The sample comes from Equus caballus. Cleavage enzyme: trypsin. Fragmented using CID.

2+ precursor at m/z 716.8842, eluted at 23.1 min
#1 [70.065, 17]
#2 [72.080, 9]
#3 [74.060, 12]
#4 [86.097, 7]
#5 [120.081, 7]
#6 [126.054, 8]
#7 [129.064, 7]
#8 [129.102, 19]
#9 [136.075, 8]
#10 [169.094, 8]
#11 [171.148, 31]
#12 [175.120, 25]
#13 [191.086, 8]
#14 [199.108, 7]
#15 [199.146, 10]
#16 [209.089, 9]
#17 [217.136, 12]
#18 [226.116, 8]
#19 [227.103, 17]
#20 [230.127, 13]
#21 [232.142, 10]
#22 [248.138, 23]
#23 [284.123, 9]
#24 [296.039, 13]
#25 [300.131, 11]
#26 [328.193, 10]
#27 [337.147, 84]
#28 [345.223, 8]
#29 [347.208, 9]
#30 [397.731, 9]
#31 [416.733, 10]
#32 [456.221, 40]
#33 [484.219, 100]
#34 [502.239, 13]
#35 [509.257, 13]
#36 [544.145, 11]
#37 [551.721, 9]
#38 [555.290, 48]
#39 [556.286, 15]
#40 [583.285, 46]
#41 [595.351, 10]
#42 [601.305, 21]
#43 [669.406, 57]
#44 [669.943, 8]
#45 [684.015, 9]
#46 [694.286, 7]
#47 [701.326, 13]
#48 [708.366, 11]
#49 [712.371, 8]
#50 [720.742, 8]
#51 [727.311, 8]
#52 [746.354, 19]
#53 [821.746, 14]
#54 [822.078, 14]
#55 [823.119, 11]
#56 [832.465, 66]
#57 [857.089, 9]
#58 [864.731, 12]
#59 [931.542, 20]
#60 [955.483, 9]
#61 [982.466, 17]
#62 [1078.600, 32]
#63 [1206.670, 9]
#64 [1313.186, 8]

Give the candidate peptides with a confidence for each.
EPQFVYPNIIGR (confident)

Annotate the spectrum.
70.065 [immonium P], 72.080 [immonium V], 86.097 [immonium L/I], 120.081 [immonium F], 136.075 [immonium Y], 175.120 [y1+], 199.108 [a2+], 209.089 [b2-H2O+], 227.103 [b2+], 232.142 [y2+], 328.193 [y3-NH3+], 337.147 [b3-H2O+], 345.223 [y3+], 416.733 [y7++], 484.219 [b4-H2O+], 502.239 [b4+], 583.285 [b5-H2O+], 601.305 [b5+], 669.406 [y6+], 708.366 [precursor-NH3++], 746.354 [b6-H2O+], 832.465 [y7+], 931.542 [y8+], 1078.600 [y9+], 1206.670 [y10+]

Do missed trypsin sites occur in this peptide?
No missed cleavages.

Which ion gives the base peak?
The ion b4-H2O+ accounts for m/z 484.219: the first 4 residues (EPQF), charge 1+ after loss of water.